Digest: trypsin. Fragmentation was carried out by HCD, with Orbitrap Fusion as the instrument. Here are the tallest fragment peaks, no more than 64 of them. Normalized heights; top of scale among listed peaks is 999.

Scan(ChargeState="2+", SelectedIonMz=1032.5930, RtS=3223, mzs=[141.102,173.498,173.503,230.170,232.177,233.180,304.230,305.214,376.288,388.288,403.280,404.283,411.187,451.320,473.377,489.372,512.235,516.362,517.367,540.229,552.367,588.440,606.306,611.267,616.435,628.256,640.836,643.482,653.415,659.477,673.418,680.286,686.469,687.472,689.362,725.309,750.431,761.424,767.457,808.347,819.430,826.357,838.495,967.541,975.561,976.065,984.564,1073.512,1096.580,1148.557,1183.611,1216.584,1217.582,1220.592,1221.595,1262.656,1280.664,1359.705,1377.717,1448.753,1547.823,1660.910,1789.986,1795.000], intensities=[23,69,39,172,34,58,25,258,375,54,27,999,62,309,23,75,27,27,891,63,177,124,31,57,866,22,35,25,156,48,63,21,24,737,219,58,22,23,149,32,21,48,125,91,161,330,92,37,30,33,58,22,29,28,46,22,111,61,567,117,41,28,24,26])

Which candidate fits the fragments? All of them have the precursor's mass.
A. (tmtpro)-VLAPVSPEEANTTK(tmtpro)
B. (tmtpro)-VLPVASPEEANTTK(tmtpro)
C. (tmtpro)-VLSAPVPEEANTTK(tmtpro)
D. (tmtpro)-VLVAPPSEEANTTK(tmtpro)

(D)
A count of matched b and y ions gives 13 for A, 13 for B, 11 for C and 19 for D.

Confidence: 99%
Ions assigned: 305.214 (tag ion) | 376.288 (a1) | 404.283 (b1) | 411.187 (int PPSE) | 451.320 (y1) | 489.372 (a2) | 517.367 (b2) | 540.229 (int PPSEE) | 552.367 (y2) | 588.440 (a3) | 611.267 (int PPSEEA) | 616.435 (b3) | 628.256 (int PSEEAN) | 640.836 (y9 2+) | 653.415 (y3) | 659.477 (a4) | 687.472 (b4) | 689.362 (y10 2+) | 750.431 (y4-NH3) | 767.457 (y4) | 838.495 (y5) | 967.541 (y6) | 1096.580 (y7) | 1183.611 (y8) | 1262.656 (y9-H2O) | 1280.664 (y9) | 1359.705 (y10-H2O) | 1377.717 (y10) | 1448.753 (y11) | 1547.823 (y12) | 1660.910 (y13)